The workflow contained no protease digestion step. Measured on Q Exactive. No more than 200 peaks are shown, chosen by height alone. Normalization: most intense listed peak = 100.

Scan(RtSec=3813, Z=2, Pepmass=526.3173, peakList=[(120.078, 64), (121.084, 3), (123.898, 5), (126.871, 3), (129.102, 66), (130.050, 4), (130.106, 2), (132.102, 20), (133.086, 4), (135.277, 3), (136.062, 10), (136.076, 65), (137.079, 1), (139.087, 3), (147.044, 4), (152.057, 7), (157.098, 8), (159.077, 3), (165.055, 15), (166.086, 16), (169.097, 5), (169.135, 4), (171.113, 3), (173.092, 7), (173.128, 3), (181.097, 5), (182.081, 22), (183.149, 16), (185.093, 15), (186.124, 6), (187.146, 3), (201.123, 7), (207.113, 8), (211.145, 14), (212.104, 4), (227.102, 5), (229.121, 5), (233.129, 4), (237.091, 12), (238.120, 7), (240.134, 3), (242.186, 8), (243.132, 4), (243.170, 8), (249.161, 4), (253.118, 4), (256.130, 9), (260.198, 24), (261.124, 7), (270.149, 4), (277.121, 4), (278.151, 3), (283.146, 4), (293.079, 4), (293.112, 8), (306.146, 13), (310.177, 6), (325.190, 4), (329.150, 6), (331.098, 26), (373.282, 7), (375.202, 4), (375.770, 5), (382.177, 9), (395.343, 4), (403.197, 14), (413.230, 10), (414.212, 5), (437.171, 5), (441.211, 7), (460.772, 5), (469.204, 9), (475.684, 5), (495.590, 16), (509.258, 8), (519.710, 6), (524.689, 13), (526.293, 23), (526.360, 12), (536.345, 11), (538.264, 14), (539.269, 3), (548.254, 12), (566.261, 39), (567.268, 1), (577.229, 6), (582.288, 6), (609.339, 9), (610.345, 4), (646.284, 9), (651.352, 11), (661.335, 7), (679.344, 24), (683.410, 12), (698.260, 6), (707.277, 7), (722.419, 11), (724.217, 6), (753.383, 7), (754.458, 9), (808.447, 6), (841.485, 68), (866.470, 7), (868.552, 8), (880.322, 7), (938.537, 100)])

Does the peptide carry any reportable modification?
No, nothing to report.

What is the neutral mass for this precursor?
Result 1050.620 Da; calc: (m/z − 1.00728) × 2.

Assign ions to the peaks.
132.102 = y1, 260.198 = y2, 373.282 = y3, 536.345 = y4, 683.410 = y5, 754.458 = y6, 841.485 = y7, 938.537 = y8, 211.145 = b2, 679.344 = b6, 242.186 = y2-H2O, 243.170 = y2-NH3, 661.335 = b6-H2O, 183.149 = a2, 651.352 = a6, 238.120 = int. PSA-H2O, 256.130 = int. PSA, 306.146 = int. SAF, 382.177 = int. AFY, 403.197 = int. PSAF, 566.261 = int. PSAFY, 136.076 = imm Y, 137.079 = imm Y M+1, 567.268 = int. PSAFY M+1

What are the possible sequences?
LPSAFYIKL
Confidence: secure, 99%

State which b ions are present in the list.
b2 and b6.

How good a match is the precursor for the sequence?
Calculation gives m/z 526.3130, hence an error of +8.2 ppm.

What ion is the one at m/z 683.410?
At m/z 683.410: y5, corresponding to the last 5 residues (FYIKL), charge 1+.

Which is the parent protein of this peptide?
Sodium-coupled neutral amino acid symporter 2 (SLC38A2, Q96QD8), residues 453 to 461.